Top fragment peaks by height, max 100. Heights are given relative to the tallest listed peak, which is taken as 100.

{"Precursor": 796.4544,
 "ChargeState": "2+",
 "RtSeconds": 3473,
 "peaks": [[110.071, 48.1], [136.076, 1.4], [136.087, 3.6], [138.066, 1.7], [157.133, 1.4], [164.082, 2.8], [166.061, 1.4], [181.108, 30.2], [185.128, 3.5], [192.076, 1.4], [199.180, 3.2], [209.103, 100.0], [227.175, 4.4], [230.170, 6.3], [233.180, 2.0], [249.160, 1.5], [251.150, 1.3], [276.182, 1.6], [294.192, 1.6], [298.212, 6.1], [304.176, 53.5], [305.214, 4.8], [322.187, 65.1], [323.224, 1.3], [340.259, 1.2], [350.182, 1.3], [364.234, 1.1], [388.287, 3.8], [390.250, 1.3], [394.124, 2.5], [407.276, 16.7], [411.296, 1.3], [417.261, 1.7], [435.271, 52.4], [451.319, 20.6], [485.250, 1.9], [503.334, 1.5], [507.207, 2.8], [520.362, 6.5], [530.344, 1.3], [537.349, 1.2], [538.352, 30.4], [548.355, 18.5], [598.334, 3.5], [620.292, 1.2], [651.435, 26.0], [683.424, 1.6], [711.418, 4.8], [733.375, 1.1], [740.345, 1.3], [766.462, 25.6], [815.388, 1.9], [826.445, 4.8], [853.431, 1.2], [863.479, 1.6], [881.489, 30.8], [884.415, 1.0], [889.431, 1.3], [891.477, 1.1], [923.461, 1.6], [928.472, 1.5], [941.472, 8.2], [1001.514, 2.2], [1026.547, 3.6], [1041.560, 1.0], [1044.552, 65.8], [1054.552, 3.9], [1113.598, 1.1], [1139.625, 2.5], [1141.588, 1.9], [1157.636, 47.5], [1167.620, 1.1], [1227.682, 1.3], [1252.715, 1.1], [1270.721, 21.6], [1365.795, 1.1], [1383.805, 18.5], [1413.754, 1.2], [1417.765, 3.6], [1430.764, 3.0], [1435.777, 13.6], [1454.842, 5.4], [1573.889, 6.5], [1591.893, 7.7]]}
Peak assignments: 209.103: b2 | 1044.552: y6 | 322.187: b3 | 304.176: b3-18 | 435.271: b4 | 110.071: H immonium | 1157.636: y7 | 881.489: y5 | 538.352: y2 | 181.108: a2 | 651.435: y3 | 766.462: y4 | 1270.721: y8 | 451.319: y1 | 548.355: b5 | 1383.805: y9 | 407.276: a4 | 941.472: b8 | 1591.893: prec | 520.362: a5 | 298.212: internal ALI | 1454.842: y10 | 305.214: tag ion | 711.418: b6 | 826.445: b7 | 227.175: internal LI | 1054.552: b9 | 1026.547: y6-18 | 185.128: internal AL | 199.180: internal LI-28 | 507.207: internal IYDD | 1139.625: y7-18 | 394.124: internal YDD | 1141.588: b10 | 417.261: b4-18 | 683.424: a6 | 923.461: b8-18 | 863.479: y5-18 | 294.192: a3 | 136.076: Y immonium | 157.133: internal AL-28 | 411.296: internal ALII | 530.344: b5-18 | 340.259: internal LII | 1252.715: y8-18 | 1365.795: y9-18 | 1113.598: a10
First choice: HALIIYDDLSK[TMTpro] (confidence 0.99)
Modifications: a TMTpro tag on K11 | Molecular formula: C67[13C]7H119N15[15N]2O21 | Precursor mass error: +0.0 ppm | Intensity explained: 90% | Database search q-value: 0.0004 | Measured neutral mass: 1590.894 Da

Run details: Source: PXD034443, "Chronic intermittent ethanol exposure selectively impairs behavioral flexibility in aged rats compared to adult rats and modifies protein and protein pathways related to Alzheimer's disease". The sample was prepared from Rattus norvegicus. Cleaved with trypsin. The instrument used was Q Exactive HF.